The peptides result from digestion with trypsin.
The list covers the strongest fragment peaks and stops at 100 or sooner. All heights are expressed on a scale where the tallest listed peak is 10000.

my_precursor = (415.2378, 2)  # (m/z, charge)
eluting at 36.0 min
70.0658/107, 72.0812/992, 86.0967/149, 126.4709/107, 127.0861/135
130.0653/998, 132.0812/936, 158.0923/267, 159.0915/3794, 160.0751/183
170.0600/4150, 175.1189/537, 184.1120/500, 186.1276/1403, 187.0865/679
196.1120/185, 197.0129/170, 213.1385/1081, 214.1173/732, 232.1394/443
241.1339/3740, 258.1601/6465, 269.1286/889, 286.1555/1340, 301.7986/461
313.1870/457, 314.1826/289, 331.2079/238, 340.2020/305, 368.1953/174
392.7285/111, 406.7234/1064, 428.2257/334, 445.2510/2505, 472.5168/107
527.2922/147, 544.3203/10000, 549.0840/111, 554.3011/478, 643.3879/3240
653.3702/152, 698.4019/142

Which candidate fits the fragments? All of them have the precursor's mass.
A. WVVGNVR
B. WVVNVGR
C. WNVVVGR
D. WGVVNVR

Choose B, WVVNVGR.

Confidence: firm
Identified fragments:
- 175.12: y1 +R
- 232.14: y2 +G
- 331.21: y3 +V
- 445.25: y4 +N
- 544.32: y5 +V
- 643.39: y6 +V
- 286.16: b2 +WV
- 158.09: y1-NH3
- 314.18: y3-NH3
- 428.23: y4-NH3
- 527.29: y5-NH3
- 258.16: a2
- 406.72: precursor-NH3++
- 214.12: internal VN
- 313.19: internal VVN
- 72.08: V immonium
- 159.09: W immonium